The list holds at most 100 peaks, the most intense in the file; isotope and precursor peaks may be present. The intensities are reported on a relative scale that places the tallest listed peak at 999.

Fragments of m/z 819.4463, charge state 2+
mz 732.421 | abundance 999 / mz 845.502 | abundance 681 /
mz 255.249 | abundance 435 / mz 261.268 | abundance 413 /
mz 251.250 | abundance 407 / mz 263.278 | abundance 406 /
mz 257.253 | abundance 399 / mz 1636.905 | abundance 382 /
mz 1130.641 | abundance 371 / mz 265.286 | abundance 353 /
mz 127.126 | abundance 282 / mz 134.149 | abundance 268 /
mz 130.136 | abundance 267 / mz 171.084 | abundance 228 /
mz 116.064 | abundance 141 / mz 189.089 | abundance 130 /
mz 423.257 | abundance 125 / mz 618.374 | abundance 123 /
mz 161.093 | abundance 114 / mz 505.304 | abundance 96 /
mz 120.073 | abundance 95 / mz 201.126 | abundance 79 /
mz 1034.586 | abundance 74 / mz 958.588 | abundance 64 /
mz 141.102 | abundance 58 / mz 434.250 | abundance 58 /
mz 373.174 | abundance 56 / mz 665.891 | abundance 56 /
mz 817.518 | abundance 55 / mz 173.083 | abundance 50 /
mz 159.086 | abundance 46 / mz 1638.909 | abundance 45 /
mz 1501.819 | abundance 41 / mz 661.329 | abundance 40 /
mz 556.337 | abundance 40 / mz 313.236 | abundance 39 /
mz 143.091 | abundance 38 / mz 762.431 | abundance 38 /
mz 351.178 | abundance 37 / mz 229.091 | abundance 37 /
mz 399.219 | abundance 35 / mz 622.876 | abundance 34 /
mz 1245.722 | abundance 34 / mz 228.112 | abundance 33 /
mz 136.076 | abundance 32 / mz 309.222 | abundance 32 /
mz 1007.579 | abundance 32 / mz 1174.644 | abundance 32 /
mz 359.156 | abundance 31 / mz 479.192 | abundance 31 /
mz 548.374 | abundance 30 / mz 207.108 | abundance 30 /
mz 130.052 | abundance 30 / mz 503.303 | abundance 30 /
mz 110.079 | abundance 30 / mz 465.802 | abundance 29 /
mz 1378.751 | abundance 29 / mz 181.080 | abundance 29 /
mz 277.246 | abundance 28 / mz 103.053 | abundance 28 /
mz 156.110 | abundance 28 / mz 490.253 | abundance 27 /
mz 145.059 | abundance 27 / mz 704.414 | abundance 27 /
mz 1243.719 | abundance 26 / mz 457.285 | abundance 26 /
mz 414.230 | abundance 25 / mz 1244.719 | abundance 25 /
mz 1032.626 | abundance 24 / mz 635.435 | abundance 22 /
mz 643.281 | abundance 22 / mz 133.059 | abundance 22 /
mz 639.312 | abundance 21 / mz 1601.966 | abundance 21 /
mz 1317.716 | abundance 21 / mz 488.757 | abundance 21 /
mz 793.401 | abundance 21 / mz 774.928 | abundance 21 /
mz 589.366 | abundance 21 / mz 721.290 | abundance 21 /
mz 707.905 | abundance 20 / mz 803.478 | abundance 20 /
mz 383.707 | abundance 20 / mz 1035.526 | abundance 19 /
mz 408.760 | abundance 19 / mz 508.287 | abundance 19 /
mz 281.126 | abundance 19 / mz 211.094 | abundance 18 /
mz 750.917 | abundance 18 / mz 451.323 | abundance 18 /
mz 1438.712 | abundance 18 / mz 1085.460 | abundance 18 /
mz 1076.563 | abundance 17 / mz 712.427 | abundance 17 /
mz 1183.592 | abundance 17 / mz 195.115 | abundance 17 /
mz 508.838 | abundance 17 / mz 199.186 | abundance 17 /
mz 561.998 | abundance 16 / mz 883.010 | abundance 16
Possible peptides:
1. [+304.2071]-EALNIIGDISTST	0.99
Elemental formula: C64[13C]7H121N15[15N]2O26
Calculated mass: 1636.8844 Da
Precursor error: -3.9 ppm
Cleavages seen: 8 of 12
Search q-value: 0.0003
Peak labels:
reporter	127.126
reporter	130.136
reporter	134.149
y2-H2O	189.089
int(GDIS)	373.174
b1	434.250
y5-H2O	490.253
b2	505.304
b3	618.374
b4	732.421
y8	793.401
b5	845.502
b6	958.588
b8	1130.641
b9	1243.719
b9 13C	1244.719
b9 13C2	1245.722
b12-NH3	1501.819

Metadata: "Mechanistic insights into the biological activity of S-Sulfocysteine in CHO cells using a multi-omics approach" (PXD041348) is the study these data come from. The material is from Cricetulus griseus. Conditions of this sample: run type: fraction series; strain: CHO-K1 GS; material: cells; extract: tryptic peptides, high pH reversed-phase fraction; fraction: fraction 2. The digesting enzyme was trypsin. The instrument was timsTOF Pro.